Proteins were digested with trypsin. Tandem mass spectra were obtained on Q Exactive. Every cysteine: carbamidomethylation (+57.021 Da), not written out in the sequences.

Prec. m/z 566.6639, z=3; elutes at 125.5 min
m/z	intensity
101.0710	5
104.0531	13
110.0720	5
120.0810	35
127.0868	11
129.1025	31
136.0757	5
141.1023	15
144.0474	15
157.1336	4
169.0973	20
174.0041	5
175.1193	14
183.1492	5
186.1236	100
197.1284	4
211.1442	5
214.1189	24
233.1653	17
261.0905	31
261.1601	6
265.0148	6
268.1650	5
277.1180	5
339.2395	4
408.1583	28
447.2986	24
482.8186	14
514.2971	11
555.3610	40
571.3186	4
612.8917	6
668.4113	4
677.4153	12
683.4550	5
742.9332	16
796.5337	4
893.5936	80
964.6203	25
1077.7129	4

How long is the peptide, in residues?
It contains 15 residues.

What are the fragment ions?
186.12  a2
893.59  y8
555.36  y5
120.08  F immonium
261.09  internal-ME
408.16  internal-MEF
964.62  y9
214.12  b2
447.30  y8^2
169.10  internal-AP
233.17  internal-FL-CO
742.93  y13^2
141.10  internal-AP-CO
175.12  y1
482.82  y9^2
104.05  M immonium
677.42  y12^2
612.89  y11^2
261.16  internal-FL
277.12  internal-EF
183.15  internal-PL-CO
211.14  internal-PL
268.17  internal-PVA
683.46  y6
668.41  y12-H2O^2
1077.71  y10
197.13  internal-PV
796.53  y7
339.24  internal-PLK

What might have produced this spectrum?
NVMEFLAPLKPVAIR (confidence 99%)

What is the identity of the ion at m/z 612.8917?
m/z 612.8917 is assigned as y11^2, that is, the last 11 residues (FLAPLKPVAIR), charge 2+.

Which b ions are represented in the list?
b2.

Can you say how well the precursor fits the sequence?
The m/z should be 566.6639 in theory, so the error is 0.0 ppm.

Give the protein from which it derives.
Probable RNA-binding protein 19 (RBM19, Q9Y4C8), residues 309 to 323.